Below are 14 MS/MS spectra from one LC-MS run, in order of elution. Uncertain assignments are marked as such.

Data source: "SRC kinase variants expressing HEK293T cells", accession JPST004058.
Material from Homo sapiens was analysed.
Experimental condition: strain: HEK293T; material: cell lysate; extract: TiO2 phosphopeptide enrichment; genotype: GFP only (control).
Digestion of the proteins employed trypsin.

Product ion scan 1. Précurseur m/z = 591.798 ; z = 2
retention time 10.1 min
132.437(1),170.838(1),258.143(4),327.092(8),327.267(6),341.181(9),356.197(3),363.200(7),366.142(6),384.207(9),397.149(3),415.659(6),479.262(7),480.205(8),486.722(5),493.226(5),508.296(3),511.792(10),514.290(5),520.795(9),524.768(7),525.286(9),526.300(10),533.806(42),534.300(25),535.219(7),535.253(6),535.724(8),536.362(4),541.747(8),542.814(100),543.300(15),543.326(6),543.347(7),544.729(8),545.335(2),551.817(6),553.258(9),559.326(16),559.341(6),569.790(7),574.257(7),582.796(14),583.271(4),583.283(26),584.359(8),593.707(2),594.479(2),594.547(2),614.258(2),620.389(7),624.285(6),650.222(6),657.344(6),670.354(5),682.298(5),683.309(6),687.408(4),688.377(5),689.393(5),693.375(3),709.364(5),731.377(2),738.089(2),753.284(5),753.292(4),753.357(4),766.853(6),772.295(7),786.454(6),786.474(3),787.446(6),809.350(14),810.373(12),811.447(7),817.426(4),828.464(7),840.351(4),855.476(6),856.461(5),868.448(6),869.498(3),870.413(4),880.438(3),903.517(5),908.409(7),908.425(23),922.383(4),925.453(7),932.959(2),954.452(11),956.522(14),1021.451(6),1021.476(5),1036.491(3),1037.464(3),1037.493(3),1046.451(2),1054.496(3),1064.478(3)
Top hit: KTS[Phospho]VQGQVQK
Reliability: fair
Alternative assignments: KT[Phospho]SVQGQVQK (speculative)
Peak assignments (first sequence): y5 (559.33) | y7 +VQ (786.45) | y9 +TS[Phospho] (1054.50) | b3 +KTS[Phospho] (397.15) | b5 +VQ (624.29) | b7 +GQ (809.35) | b8 +V (908.43) | b9 +Q (1036.49) | y2-NH3 (258.14) | y6-NH3 (670.35) | y8-H3PO4 (855.48) | y9-H3PO4 (956.52) | y9-NH3 (1037.46) | b5-H3PO4 (526.30) | b7-H3PO4++ (356.20) | a8 (880.44) | parent-H3PO4++ (542.81) | parent-H2O++ (582.80) | parent-NH3++ (583.28) | b9 M+1 (1037.49)

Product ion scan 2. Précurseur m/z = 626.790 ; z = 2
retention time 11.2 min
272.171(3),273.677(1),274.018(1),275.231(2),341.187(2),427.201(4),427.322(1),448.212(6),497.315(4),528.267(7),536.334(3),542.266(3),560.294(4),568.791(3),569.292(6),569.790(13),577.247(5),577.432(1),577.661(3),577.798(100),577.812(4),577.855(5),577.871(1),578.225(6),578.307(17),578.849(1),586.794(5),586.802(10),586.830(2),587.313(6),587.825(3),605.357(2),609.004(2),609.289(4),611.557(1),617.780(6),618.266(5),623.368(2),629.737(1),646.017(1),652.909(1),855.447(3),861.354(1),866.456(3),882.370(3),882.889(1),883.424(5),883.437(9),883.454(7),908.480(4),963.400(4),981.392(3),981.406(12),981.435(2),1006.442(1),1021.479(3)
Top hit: AEAAS[Phospho]RSEVPR
Reliability: fair
Alternative assignments: AEAASRS[Phospho]EVPR (speculative)
Peak assignments (first sequence): y2 +PR (272.17) | y5 +SEV (587.31) | y8 +AS[Phospho]R (981.44) | b9 (981.41) | b9-H3PO4 (883.42) | b9-H2O (963.40) | parent-H3PO4++ (577.80) | parent-H2O++ (617.78) | parent-NH3++ (618.27)

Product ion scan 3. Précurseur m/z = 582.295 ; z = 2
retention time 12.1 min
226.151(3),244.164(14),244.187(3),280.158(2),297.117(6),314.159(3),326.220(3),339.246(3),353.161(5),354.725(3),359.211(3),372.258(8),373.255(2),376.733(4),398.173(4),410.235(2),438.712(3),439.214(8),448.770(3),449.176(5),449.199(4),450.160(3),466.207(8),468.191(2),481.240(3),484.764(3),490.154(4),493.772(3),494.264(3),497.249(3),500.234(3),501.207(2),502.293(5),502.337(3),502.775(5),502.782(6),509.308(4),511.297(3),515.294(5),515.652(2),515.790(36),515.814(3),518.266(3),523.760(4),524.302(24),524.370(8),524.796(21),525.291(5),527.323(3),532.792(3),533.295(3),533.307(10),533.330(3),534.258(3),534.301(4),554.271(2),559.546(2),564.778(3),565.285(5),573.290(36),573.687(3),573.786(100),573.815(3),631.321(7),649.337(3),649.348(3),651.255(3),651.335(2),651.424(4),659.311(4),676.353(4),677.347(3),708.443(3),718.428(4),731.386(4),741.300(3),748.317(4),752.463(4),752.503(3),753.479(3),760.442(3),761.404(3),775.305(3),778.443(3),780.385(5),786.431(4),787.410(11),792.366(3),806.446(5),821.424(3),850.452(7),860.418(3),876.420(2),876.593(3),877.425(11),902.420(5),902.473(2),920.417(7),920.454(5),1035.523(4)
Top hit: QGQTS[Phospho]PIKPK
Reliability: good
Intensity explained: 38%
Peak assignments: y2 +PK (244.16) | y3 +K (372.26) | y7 (850.45) | y9 +GQ (1035.52) | y9++ (518.27) | b8 (920.42) | y6-H3PO4 (651.42) | y6-H2O (731.39) | y7-H3PO4 (752.46) | y7-H3PO4++ (376.73) | y8-NH3++ (481.24) | b3-NH3 (297.12) | b4-NH3 (398.17) | b7-NH3 (775.31) | b8-H2O (902.42) | b9-H2O++ (500.23) | parent-H3PO4++ (533.31) | parent-H2O++ (573.29) | parent-NH3++ (573.79)

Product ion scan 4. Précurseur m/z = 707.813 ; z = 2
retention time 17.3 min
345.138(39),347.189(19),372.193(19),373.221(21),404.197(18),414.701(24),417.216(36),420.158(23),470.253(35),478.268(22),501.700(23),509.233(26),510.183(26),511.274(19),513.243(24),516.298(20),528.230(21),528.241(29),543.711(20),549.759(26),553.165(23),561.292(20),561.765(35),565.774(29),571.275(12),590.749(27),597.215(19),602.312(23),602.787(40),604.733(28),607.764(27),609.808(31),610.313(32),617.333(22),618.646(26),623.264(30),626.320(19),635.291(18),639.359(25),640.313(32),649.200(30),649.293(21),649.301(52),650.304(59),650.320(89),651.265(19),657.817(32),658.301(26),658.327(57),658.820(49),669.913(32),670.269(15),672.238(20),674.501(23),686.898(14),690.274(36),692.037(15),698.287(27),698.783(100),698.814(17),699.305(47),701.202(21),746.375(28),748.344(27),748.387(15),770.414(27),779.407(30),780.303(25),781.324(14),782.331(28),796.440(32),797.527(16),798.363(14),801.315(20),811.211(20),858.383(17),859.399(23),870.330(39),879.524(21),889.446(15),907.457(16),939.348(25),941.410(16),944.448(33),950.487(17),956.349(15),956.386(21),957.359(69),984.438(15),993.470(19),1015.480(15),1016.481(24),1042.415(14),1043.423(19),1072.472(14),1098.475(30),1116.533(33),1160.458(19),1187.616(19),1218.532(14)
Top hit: LSTAS[Phospho]EETVQNR
Reliability: good
Intensity explained: 15%
Peak assignments: y3 +QNR (417.22) | y4 +V (516.30) | y5 +T (617.33) | y6 +E (746.38) | y8 +S[Phospho]E (1042.42) | y10++ +TA (607.76) | y11++ +S (651.27) | y7-NH3 (858.38) | y8-H3PO4 (944.45) | y9-H3PO4 (1015.48) | y10-H3PO4 (1116.53) | b6-H3PO4 (571.28) | parent-H3PO4++ (658.82) | parent-H2O++ (698.81) | parent-NH3++ (699.31)

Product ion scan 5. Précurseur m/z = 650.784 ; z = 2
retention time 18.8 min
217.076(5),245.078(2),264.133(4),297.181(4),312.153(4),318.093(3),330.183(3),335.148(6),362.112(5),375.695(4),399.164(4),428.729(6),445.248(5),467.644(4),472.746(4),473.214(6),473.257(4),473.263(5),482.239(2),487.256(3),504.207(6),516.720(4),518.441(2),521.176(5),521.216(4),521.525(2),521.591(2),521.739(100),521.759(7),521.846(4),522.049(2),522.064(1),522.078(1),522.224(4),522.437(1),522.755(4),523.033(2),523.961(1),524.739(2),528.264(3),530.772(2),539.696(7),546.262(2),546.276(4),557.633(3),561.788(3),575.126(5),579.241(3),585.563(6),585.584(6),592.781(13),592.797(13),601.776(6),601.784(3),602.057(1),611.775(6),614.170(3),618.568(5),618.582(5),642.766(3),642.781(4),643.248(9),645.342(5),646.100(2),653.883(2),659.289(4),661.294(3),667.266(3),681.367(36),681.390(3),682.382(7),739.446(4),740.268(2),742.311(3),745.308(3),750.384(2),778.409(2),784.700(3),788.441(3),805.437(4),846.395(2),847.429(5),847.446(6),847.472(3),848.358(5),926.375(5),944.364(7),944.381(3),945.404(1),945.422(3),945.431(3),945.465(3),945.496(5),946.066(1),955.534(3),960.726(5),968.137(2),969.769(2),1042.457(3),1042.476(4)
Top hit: EEPPS[Phospho]PPQSPR
Reliability: firm
Intensity explained: 36%
Peak assignments: y4 (487.26) | y6 +PP (681.37) | y7 +S[Phospho] (848.36) | y8 +P (945.42) | y8++ (473.21) | y9 +P (1042.48) | y9++ (521.74) | y7-H3PO4 (750.38) | y7-H3PO4++ (375.70) | y8-H3PO4 (847.45) | y9-H3PO4++ (472.75) | b5-H3PO4 (522.22) | parent-H3PO4++ (601.78) | internal PPS[Phospho] (362.11)

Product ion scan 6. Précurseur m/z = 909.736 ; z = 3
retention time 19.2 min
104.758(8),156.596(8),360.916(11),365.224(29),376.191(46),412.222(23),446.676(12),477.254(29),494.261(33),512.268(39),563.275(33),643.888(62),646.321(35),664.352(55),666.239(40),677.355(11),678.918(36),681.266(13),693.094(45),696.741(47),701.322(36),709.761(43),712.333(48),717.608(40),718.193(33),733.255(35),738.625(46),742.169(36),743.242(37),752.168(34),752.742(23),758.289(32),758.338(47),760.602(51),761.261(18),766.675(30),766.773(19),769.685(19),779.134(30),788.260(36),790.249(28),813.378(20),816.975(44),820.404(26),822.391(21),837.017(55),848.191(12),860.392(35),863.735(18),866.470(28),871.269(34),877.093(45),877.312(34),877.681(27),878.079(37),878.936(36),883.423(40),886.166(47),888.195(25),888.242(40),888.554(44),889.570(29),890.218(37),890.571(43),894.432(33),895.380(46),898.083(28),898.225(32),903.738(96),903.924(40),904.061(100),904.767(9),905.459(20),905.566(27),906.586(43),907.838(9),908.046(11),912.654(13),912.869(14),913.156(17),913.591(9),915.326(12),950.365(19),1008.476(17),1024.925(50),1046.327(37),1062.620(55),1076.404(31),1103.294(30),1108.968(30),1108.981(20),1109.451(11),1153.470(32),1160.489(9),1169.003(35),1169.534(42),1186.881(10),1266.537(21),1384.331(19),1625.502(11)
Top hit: EPAITS[Phospho]QNSPEAREESTSSGNVSNR
Reliability: tentative
Alternative assignments: EPAIT[Phospho]SQNSPEAREESTSSGNVSNR (speculative); EPAITSQNS[Phospho]PEAREESTSSGNVSNR (speculative)
Peak assignments (first sequence): y3 +SNR (376.19) | y6 +GNV (646.32) | y8 +SS (820.40) | y10 +ST (1008.48) | y12 +EE (1266.54) | y16++ (860.39) | y17++ +S (903.92) | b5 (512.27) | b5-H2O (494.26) | b16-NH3++ (895.38) | parent-H2O+++ (903.74) | parent-NH3+++ (904.06)

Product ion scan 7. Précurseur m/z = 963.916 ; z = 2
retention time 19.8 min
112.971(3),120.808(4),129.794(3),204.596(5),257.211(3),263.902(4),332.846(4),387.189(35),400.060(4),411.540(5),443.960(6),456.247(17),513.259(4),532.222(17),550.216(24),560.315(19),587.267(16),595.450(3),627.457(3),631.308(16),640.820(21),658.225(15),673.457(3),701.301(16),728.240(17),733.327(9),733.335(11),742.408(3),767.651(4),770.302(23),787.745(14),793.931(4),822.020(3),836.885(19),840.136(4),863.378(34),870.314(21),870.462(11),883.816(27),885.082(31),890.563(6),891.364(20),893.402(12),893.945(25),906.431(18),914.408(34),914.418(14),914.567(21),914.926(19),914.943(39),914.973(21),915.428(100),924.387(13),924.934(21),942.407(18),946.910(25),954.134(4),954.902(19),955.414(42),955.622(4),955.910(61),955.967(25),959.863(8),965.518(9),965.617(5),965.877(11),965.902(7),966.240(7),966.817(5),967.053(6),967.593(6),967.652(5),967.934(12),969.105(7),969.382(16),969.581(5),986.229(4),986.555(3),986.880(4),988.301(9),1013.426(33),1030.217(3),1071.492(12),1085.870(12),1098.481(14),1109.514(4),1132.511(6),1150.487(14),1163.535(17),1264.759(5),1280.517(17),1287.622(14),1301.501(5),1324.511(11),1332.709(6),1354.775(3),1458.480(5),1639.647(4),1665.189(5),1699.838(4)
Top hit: NSNFSVQHPSSTS[Phospho]PTEK
Reliability: tentative
Alternative assignments: NSNFSVQHPSSTSPT[Phospho]EK (speculative); NSNFSVQHPSS[Phospho]TSPTEK (speculative); NSNFSVQHPSST[Phospho]SPTEK (speculative)
Peak assignments (first sequence): y9 (1013.43) | y10 +H (1150.49) | y15++ (863.38) | b5 (550.22) | b8 +VQH (914.41) | b10 +PS (1098.48) | y4-H2O (456.25) | y9-H3PO4 (915.43) | b5-H2O (532.22) | parent-H3PO4++ (914.93) | parent-H2O++ (954.90) | parent-NH3++ (955.41) | parent-NH3++ M+1 (955.91)

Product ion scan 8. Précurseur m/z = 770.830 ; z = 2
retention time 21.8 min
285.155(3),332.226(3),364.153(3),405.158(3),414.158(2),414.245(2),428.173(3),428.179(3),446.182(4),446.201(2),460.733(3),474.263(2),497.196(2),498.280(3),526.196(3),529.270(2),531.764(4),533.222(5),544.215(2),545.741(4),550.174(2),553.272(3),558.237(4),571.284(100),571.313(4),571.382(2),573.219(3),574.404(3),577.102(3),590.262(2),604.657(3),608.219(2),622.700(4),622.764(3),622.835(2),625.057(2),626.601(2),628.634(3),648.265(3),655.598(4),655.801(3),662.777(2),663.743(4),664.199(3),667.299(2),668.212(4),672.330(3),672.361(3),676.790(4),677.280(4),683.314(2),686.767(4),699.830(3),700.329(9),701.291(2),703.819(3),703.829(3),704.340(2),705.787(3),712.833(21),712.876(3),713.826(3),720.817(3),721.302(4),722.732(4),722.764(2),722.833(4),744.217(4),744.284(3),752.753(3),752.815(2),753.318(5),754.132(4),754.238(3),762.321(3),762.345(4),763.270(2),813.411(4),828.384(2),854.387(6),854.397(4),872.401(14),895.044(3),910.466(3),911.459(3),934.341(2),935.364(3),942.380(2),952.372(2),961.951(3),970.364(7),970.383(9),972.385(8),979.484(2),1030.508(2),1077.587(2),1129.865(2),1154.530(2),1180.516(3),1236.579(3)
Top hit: TSSSTS[Phospho]PLEPPSDR
Reliability: fair
Alternative assignments: TSSST[Phospho]SPLEPPSDR (speculative); TSSS[Phospho]TSPLEPPSDR (speculative)
Peak assignments (first sequence): y5 (571.28) | y6 +E (700.33) | y7 +L (813.41) | y8 +P (910.47) | y12++ (676.79) | b9 (970.38) | y5-H2O (553.27) | y9-H3PO4 (979.48) | b6-H3PO4 (533.22) | b9-H3PO4 (872.40) | b9-H2O (952.37) | a9 (942.38) | parent-NH3++ (762.32)

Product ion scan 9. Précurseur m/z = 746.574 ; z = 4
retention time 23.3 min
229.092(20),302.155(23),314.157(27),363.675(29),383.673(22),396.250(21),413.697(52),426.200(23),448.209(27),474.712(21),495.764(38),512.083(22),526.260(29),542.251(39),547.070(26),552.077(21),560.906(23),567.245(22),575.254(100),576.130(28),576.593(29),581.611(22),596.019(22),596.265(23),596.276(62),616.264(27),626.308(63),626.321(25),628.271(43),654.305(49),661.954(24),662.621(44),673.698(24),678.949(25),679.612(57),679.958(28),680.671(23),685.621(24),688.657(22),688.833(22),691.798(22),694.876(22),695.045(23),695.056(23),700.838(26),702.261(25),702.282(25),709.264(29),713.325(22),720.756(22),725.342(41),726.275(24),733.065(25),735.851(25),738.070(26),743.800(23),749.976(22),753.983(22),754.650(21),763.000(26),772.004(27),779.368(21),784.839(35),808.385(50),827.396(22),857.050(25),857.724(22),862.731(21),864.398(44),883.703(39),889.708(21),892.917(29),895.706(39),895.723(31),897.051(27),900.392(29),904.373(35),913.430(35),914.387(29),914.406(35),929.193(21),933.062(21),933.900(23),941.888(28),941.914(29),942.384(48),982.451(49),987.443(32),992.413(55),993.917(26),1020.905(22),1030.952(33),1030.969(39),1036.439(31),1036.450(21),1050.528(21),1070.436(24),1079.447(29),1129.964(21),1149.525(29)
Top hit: VAEPGAEATSSTGEES[Phospho]GSEHPPAVPMHNK
Reliability: fair
Alternative assignments: VAEPGAEATSSTGEESGS[Phospho]EHPPAVPMHNK (speculative)
Peak assignments (first sequence): y5 (626.31) | y9++ (495.76) | y13++ (700.84) | y17++ (941.89) | y17+++ (628.27) | y18++ +T (992.41) | y18+++ (661.95) | y20++ +SS (1079.45) | b7 (654.31) | b8 +A (725.34) | b10 +TS (913.43) | b23++ (1129.96) | y16-H3PO4++ (864.40) | y16-H2O++ (904.37) | y17-H3PO4++ (892.92) | y20-H2O++ (1070.44) | b9-H2O (808.39) | b11-H2O (982.45) | internal PGAEA (426.20) | y17++ M+1 (942.38)

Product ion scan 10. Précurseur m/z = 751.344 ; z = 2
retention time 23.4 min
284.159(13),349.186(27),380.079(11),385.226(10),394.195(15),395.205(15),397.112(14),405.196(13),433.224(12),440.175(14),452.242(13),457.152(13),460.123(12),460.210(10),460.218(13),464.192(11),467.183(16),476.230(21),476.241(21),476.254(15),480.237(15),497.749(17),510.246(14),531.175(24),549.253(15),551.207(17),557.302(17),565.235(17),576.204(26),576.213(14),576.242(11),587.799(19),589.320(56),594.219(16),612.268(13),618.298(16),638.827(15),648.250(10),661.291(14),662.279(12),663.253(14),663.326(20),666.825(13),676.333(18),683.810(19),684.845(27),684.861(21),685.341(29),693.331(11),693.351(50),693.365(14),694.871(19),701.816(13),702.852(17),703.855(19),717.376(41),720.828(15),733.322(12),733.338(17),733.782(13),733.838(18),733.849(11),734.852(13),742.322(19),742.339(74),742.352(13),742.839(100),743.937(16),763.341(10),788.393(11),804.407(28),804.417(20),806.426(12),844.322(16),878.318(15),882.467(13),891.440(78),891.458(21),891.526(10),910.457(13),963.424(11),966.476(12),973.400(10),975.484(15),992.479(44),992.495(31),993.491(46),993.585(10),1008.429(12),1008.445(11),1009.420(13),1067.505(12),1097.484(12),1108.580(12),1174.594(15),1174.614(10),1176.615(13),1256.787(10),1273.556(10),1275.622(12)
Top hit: QTS[Phospho]LTSSQLAEEK
Reliability: good
Intensity explained: 30%
Peak assignments: y3 +EEK (405.20) | y4 +A (476.23) | y5 +L (589.32) | y6 +Q (717.38) | y7 +S (804.41) | y8 +S (891.44) | y9 +T (992.50) | b3 +QTS[Phospho] (397.11) | b10 (1097.48) | y7-NH3++ (394.20) | y11-H3PO4 (1174.59) | y11-H3PO4++ (587.80) | b5-NH3 (594.22) | b9-H2O (1008.45) | b9-NH3 (1009.42) | parent-H2O++ (742.34) | parent-H2O++ M+1 (742.84)

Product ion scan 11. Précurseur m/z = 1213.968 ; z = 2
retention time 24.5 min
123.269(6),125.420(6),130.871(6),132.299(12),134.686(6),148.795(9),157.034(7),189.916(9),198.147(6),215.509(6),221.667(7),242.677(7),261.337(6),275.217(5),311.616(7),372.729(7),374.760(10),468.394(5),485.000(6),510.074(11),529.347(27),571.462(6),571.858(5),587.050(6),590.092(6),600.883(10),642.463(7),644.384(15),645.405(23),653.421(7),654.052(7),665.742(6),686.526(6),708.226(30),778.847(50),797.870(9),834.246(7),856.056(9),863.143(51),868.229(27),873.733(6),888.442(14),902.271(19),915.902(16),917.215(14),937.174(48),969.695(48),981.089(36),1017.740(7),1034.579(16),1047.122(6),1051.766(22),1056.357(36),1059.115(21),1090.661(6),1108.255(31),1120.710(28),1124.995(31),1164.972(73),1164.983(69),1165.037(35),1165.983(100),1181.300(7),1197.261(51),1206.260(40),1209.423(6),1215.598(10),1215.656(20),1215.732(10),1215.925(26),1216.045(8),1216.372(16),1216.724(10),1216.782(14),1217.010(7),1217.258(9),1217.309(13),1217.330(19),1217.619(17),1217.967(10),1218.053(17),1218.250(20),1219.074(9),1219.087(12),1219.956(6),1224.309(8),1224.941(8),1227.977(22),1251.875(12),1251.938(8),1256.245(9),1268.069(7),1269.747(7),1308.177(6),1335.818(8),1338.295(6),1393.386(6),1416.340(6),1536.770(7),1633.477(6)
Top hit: RKTSS[Phospho]DDES[Phospho]EEDEDDLLQR
Reliability: speculative
Alternative assignments: RKTS[Phospho]SDDES[Phospho]EEDEDDLLQR (speculative); RKTS[Phospho]S[Phospho]DDESEEDEDDLLQR (speculative); RKT[Phospho]SSDDES[Phospho]EEDEDDLLQR (speculative)
Peak assignments (first sequence): y4 (529.35) | y5 +D (644.38) | y7 +ED (888.44) | parent-H3PO4++ (1164.97)

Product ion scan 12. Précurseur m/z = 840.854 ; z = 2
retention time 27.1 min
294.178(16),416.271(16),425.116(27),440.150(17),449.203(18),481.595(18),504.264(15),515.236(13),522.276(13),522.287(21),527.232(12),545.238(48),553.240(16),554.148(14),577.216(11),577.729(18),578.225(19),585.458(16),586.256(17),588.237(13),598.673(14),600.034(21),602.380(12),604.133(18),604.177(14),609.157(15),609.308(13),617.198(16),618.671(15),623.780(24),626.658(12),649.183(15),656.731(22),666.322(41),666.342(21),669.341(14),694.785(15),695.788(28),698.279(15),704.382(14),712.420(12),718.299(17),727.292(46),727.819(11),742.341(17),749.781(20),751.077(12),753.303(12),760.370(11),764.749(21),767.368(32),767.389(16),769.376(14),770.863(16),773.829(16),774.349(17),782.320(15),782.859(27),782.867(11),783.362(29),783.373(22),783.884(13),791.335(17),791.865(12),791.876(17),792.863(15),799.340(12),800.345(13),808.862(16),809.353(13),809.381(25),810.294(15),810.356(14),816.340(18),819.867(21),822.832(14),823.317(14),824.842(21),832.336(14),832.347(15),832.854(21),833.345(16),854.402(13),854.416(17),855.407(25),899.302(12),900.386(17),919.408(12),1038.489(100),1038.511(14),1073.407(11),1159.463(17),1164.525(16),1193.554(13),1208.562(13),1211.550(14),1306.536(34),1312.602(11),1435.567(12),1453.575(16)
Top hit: VQM[Oxidation]TS[Phospho]PSSTGSPMFK
Reliability: fair
Alternative assignments: VQM[Oxidation]T[Phospho]SPSSTGSPMFK (speculative)
Peak assignments (first sequence): y2 +FK (294.18) | y4 +PM (522.28) | y5 +S (609.31) | y6 +G (666.32) | y7 +T (767.37) | y8 +S (854.40) | y10 +PS (1038.49) | y12 +TS[Phospho] (1306.54) | y13 +M[Oxidation] (1453.58) | y13++ (727.29) | y14++ +Q (791.34) | y4-H2O (504.26) | y12-H3PO4 (1208.56) | y13-H2O (1435.57) | y13-H2O++ (718.30) | y14-H3PO4++ (742.34) | y14-H2O++ (782.32) | b5-H3PO4 (545.24) | b8-H3PO4 (816.34) | parent-H3PO4++ (791.87) | parent-NH3++ (832.34)

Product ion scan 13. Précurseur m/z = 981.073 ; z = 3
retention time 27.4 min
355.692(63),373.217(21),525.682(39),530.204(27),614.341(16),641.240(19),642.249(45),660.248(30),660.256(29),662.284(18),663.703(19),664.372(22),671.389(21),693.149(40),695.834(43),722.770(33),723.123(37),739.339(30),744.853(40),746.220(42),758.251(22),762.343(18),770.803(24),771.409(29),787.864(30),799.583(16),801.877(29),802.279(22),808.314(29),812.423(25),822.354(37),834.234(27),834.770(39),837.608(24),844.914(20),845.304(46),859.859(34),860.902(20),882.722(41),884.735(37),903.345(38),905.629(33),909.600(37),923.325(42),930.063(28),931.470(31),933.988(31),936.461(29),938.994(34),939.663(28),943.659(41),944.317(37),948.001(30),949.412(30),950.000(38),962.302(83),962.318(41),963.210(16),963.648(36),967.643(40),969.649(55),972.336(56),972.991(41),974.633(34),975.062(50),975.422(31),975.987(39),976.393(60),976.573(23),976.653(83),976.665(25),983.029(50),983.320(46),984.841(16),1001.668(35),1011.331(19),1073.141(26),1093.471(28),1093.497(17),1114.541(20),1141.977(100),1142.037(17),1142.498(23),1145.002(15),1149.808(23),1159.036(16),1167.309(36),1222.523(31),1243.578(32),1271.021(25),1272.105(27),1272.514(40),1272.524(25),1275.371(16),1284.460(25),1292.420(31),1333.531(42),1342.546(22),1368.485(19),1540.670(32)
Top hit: EGDVEEPTDDS[Phospho]LPTTGDAGGREPMEEK
Reliability: fair
Alternative assignments: EGDVEEPT[Phospho]DDSLPTTGDAGGREPMEEK (speculative)
Peak assignments (first sequence): y6 (762.34) | y14++ (739.34) | y15++ +P (787.86) | y20++ (1093.47) | y21++ +P (1141.98) | y23++ +EE (1271.02) | b5 (530.20) | b25++ (1333.53) | y18-H2O++ (976.39) | b6-H2O (641.24) | parent-H2O+++ (975.06)

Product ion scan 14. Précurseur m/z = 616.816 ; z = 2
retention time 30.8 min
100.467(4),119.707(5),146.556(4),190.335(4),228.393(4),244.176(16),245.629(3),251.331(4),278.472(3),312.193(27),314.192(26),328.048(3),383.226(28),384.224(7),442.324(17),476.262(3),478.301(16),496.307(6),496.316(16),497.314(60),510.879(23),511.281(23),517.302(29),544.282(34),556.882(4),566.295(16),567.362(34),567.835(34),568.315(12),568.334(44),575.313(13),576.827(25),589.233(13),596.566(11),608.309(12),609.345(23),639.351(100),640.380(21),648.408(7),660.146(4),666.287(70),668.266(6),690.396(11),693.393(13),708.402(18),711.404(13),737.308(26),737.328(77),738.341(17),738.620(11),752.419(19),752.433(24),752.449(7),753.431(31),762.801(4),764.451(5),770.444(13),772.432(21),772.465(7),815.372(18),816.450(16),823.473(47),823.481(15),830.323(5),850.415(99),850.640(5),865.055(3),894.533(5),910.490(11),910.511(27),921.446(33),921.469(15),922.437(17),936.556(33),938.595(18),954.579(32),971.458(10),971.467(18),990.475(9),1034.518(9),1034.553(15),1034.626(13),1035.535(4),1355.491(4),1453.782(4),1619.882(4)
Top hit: TPLALAGSPT[Phospho]PK
Reliability: fair
Alternative assignments: TPLALAGS[Phospho]PTPK (speculative)
Peak assignments (first sequence): y6 (666.29) | y7 +A (737.33) | y8 +L (850.42) | y9 +A (921.45) | y10 +L (1034.52) | y11++ +P (566.30) | b3 +TPL (312.19) | b4 +A (383.23) | b5 +L (496.32) | b8 +AGS (711.40) | y5-H3PO4 (511.28) | y6-H3PO4 (568.32) | y7-H3PO4 (639.35) | y8-H3PO4 (752.43) | y9-H3PO4 (823.47) | y10-H3PO4 (936.56) | y11-H3PO4++ (517.30) | b5-H2O (478.30) | b8-H2O (693.39) | b10-H2O (971.46) | parent-H3PO4++ (567.84) | parent-NH3++ (608.31) | parent-H3PO4++ M+1 (568.33)